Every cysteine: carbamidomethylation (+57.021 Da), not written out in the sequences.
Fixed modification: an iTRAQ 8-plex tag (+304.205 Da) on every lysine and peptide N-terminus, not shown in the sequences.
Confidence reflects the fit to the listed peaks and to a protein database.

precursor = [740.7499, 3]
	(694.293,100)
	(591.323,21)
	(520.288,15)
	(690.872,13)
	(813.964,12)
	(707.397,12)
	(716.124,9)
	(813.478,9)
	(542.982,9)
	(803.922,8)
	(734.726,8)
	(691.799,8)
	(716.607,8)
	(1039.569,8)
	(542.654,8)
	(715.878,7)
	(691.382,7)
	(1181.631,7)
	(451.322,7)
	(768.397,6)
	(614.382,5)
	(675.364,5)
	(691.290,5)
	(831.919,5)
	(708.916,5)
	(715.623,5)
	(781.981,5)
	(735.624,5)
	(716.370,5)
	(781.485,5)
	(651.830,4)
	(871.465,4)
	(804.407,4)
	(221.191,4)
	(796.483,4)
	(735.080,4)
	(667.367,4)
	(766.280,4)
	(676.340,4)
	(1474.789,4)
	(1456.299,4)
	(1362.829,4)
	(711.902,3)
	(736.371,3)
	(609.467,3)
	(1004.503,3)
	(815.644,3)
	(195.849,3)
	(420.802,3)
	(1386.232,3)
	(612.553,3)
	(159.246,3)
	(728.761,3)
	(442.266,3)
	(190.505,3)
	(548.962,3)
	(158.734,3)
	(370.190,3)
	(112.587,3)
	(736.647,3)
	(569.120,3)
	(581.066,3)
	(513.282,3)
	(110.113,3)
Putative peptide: RLFTEETPAGEAYK
Chance of being right: 0.85
Other contenders: none found
Modified residues: only the fixed ones
Chemical formula: C86[13C]14H158N24[15N]2O30
Theoretical neutral mass: 2219.2048 Da
Explained intensity: 22%
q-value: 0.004
Protein: ferredoxin--NADP(+) reductase (PHATRDRAFT_23717, B7GCT8)
Protein's organism: Phaeodactylum tricornutum
Order taken from the database: R1-T7, P8-A9, G10-E11
Annotated peaks:
	(694.293,100) (?)
	(591.323,21) (b7^2)
	(520.288,15) (y7^2)
	(690.872,13) (?)
	(813.964,12) (?)
	(707.397,12) (?)
	(716.124,9) (?)
	(813.478,9) (?)
	(542.982,9) (?)
	(803.922,8) (b12^2)
	(734.726,8) (precursor-H2O^3)
	(691.799,8) (?)
	(716.607,8) (?)
	(1039.569,8) (y7)
	(542.654,8) (?)
	(715.878,7) (?)
	(691.382,7) (?)
	(1181.631,7) (b7)
	(451.322,7) (y1)
	(768.397,6) (b11^2)
	(614.382,5) (y2)
	(675.364,5) (b9^2)
	(691.290,5) (?)
	(831.919,5) (?)
	(708.916,5) (?)
	(715.623,5) (?)
	(781.981,5) (?)
	(735.624,5) (?)
	(716.370,5) (?)
	(781.485,5) (?)
	(651.830,4) (?)
	(871.465,4) (y13-H2O^2)
	(804.407,4) (?)
	(221.191,4) (?)
	(796.483,4) (?)
	(735.080,4) (precursor-NH3^3)
	(667.367,4) (?)
	(766.280,4) (?)
	(676.340,4) (?)
	(1474.789,4) (?)
	(1456.299,4) (?)
	(1362.829,4) (?)
	(711.902,3) (?)
	(736.371,3) (?)
	(609.467,3) (?)
	(1004.503,3) (?)
	(815.644,3) (?)
	(195.849,3) (?)
	(420.802,3) (?)
	(1386.232,3) (?)
	(612.553,3) (?)
	(159.246,3) (?)
	(728.761,3) (?)
	(442.266,3) (?)
	(190.505,3) (?)
	(548.962,3) (?)
	(158.734,3) (?)
	(370.190,3) (?)
	(112.587,3) (?)
	(736.647,3) (?)
	(569.120,3) (?)
	(581.066,3) (?)
	(513.282,3) (?)
	(110.113,3) (?)

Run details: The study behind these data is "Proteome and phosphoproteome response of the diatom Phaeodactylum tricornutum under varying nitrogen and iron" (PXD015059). Derived from Phaeodactylum tricornutum. The sample: material: cells. Digestion of the proteins employed trypsin. The measurements were made on LTQ Orbitrap Velos.